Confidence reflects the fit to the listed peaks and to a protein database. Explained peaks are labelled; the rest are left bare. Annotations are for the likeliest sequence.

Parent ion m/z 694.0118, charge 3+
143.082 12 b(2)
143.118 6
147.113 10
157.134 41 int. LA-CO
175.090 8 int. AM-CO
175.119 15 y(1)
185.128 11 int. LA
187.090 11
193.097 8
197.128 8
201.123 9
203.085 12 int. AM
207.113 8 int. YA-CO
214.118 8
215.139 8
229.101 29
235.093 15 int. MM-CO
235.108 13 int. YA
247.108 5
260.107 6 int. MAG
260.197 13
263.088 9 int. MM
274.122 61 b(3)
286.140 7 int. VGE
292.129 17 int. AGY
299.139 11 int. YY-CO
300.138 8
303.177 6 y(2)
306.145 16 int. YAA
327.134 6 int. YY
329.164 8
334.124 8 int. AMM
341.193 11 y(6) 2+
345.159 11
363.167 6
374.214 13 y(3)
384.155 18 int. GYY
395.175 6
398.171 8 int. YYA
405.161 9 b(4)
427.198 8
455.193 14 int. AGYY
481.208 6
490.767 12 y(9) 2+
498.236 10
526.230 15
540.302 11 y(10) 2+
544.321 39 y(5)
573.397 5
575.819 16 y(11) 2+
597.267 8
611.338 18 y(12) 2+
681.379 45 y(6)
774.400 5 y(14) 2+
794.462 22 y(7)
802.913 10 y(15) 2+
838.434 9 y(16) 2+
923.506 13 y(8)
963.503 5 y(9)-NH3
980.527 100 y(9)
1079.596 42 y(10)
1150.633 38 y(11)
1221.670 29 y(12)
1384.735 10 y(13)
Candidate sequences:
1. AAMMAGYYAAVGEIHGLAQR | confident, 99%
Modified residues: none | Precursor mass error: +5.1 ppm | Cleavages seen: 17 of 19 | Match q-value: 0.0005 | Protein: Indolepyruvate oxidoreductase subunit IorB (IOR)(Indolepyruvate ferredoxin oxidoreductase subunit beta) (COPRO5265_1172, B5Y9N3) | Location: 28-47 | Protein's organism: Coprothermobacter proteolyticus | Stretches of unproven order: G16-L17

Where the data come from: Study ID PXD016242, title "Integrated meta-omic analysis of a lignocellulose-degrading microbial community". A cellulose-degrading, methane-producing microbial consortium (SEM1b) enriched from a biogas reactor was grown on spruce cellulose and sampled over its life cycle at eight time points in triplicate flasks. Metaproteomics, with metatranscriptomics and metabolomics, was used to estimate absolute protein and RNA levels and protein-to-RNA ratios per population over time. Conditions of this sample: organism: SEM1b microbial consortium (Ruminiclostridium thermocellum, Coprothermobacter proteolyticus, Methanothermobacter thermautotrophicus and others); material: cells from culture; medium: spruce cellulose medium; time: 13 h. Proteins were subjected to digestion with trypsin. MS/MS on Q Exactive, fragmentation by HCD.